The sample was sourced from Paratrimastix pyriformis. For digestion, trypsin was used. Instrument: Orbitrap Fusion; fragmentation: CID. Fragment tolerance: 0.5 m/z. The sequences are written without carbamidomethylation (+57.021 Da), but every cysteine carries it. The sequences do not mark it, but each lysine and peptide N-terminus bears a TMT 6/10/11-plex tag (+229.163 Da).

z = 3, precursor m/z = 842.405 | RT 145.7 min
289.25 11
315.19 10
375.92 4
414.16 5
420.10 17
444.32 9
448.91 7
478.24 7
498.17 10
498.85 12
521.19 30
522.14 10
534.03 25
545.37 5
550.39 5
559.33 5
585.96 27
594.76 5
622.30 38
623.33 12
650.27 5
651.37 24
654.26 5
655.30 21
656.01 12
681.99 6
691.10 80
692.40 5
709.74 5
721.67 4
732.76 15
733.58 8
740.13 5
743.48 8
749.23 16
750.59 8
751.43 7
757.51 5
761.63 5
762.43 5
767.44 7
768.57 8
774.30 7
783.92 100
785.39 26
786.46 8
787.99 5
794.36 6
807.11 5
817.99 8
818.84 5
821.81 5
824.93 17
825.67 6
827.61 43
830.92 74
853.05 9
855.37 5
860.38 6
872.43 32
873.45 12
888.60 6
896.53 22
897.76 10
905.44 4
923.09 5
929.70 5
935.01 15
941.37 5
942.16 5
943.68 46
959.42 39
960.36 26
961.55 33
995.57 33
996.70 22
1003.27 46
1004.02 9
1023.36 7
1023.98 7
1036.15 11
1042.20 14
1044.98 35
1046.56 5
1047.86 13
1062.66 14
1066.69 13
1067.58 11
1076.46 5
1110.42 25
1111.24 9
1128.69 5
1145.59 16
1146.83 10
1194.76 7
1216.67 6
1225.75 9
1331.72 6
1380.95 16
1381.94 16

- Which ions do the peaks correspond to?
  * 289.25 = y2
* 420.10 = y3
* 521.19 = y4
* 622.30 = y5
* 785.39 = y6
* 872.43 = y7
* 959.42 = y8
* 1145.59 = y9
* 1216.67 = y10
* 1046.56 = y18^2
* 650.27 = b4
* 896.53 = b6
* 995.57 = b7
* 1066.69 = b8
* 1194.76 = b9
* 655.30 = b10^2
* 691.10 = b11^2
* 783.92 = b12^2
* 827.61 = b13^2
* 1003.27 = b16^2
* 767.44 = y6-H2O
* 855.37 = y7-NH3
* 941.37 = y8-H2O
* 943.68 = b15-H2O^2
* 522.14 = y4 isotope
* 623.33 = y5 isotope
* 786.46 = y6 isotope
* 873.45 = y7 isotope
* 960.36 = y8 isotope
* 996.70 = b7 isotope
* 1067.58 = b8 isotope

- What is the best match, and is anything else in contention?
  1. GFTDVFVAQDAWSSYTTMNR (prob. 99%)

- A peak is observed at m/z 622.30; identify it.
  m/z: 622.30 | Ion: y5 | Description: the last 5 residues (TTMNR), charge 1+

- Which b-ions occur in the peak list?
  b4, b6, b7, b8, b9, b10, b11, b12, b13 and b16.